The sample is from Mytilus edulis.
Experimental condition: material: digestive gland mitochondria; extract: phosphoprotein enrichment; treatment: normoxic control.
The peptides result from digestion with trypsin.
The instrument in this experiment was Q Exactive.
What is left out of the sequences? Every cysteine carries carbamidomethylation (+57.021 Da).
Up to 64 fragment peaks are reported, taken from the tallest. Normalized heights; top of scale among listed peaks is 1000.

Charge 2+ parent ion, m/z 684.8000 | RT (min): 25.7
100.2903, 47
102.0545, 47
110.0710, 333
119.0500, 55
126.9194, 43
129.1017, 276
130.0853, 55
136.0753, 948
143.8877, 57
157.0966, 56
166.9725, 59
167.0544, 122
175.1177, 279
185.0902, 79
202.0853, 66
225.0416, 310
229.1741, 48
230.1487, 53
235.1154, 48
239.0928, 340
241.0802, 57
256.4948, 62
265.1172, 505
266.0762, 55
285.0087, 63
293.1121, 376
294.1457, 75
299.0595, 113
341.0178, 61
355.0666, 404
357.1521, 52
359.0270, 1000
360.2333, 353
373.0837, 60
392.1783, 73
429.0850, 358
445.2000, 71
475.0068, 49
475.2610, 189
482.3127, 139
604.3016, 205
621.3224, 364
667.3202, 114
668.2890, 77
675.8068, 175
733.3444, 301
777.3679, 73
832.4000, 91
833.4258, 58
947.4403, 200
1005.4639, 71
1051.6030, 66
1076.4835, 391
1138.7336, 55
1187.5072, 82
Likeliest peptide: YEEDVEEN[Deamidated]GKR (confident, 98%)
Modified residues: deamidation on N8
Intensity explained: 40%
Precursor neutral mass: 1367.585 Da
Assigned peaks:
* 102.0545 = immonium E
* 136.0753 = immonium Y
* 175.1177 = y(1)
* 265.1172 = a(2)
* 293.1121 = b(2)
* 294.1457 = y(5)-NH3^2
* 360.2333 = y(3)
* 475.2610 = y(4)
* 604.3016 = y(5)
* 733.3444 = y(6)
* 947.4403 = y(8)
* 1076.4835 = y(9)
* 1187.5072 = y(10)-H2O